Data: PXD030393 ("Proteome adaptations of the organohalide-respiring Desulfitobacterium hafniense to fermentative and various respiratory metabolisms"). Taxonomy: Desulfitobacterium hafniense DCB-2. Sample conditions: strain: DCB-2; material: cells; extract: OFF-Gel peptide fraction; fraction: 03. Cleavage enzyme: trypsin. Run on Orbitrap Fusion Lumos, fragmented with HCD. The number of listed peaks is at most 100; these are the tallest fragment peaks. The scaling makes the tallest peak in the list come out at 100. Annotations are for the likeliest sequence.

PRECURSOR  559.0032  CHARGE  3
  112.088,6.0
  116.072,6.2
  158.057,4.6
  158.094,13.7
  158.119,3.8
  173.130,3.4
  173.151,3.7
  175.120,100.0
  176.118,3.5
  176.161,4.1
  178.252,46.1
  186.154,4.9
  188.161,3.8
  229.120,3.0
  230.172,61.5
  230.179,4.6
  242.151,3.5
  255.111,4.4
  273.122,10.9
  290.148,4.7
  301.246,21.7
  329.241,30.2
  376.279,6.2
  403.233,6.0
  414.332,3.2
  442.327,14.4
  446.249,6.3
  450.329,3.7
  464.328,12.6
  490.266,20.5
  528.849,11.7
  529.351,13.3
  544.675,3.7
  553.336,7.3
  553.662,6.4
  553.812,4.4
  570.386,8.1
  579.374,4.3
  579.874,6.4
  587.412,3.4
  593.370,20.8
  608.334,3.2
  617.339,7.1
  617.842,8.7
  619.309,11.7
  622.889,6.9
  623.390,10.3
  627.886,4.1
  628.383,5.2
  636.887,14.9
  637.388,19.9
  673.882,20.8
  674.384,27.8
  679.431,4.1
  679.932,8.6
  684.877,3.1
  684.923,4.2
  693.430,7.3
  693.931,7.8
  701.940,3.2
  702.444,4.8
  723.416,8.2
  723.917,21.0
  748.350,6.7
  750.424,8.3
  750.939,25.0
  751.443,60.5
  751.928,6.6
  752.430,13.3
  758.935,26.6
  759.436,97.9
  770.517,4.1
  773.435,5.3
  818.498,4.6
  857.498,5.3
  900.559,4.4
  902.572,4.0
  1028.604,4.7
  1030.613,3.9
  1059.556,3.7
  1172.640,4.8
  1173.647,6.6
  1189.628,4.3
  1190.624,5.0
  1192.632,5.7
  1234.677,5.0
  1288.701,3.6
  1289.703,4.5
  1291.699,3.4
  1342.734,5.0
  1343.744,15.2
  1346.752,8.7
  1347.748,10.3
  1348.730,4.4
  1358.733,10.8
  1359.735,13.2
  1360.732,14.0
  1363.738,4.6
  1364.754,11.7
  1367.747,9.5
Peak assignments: 175.12 -> y1 | 290.15 -> y2 | 403.23 -> y3 | 490.27 -> y4 | 619.31 -> y5 | 748.35 -> y6 | 617.34 -> y8²⁺ | 1346.75 -> y9 | 673.88 -> y9²⁺ | 329.24 -> b1 | 442.33 -> b2 | 570.39 -> b3 | 464.33 -> b4²⁺ | 528.85 -> b5²⁺ | 593.37 -> b6²⁺ | 636.89 -> b7²⁺ | 693.43 -> b8²⁺ | 750.94 -> b9²⁺ | 158.09 -> y1-NH3 | 273.12 -> y2-NH3 | 608.33 -> y8-H2O²⁺ | 627.89 -> b7-H2O²⁺ | 301.25 -> a1 | 414.33 -> a2 | 112.09 -> imm. R-NH3 | 230.17 -> whole tag | 529.35 -> b5²⁺ iso1 | 617.84 -> y8²⁺ iso1 | 628.38 -> b7-H2O²⁺ iso1 | 637.39 -> b7²⁺ iso1 | 674.38 -> y9²⁺ iso1 | 693.93 -> b8²⁺ iso1 | 1347.75 -> y9 iso1
Best candidate: (+229.16)-VIQK(+229.16)EESLDR
Confidence: 99%
Runners-up: none
Mods: a TMT 6/10/11-plex tag on the N-terminus and a TMT 6/10/11-plex tag on K4 | Elemental formula: C67[13C]8H129N17[15N]2O23 | Calculated mass: 1673.9718 Da | Precursor error: +9.5 ppm | Intensity explained: 47% | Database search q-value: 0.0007 | Neutral mass: 1673.988 Da | Residues the ladder does not order: none